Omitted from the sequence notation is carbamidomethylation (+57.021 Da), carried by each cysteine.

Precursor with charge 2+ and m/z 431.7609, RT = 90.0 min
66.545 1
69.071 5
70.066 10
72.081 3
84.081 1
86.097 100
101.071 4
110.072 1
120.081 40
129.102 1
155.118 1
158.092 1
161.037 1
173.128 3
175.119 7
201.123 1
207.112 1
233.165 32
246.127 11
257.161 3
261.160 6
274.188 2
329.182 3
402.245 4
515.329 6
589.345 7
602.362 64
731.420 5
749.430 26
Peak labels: [(72.081, "imm V"), (86.097, "imm L/I"), (101.071, "imm Q"), (120.081, "imm F"), (158.092, "y1-17"), (173.128, "internal SL-28"), (175.119, "y1"), (201.123, "internal SL"), (233.165, "a2"), (257.161, "y2-17"), (261.160, "b2"), (274.188, "y2"), (329.182, "internal SLQ"), (402.245, "y3"), (515.329, "y4"), (602.362, "y5"), (731.420, "y6-18"), (749.430, "y6")]
Sequence: IFSLQVR (very high)
PTMs: none; Formula: C40H67N11O10; Calculated mass: 861.5072 Da; Precursor mass error: +0.0 ppm; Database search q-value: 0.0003; Precursor neutral mass: 861.507 Da

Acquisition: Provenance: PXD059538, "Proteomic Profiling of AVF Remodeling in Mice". Taxon: Mus musculus. The sample: material: inferior vena cava tissue; time: postoperative day 7. Cleavage enzyme: trypsin. MS instrument: Q Exactive HF.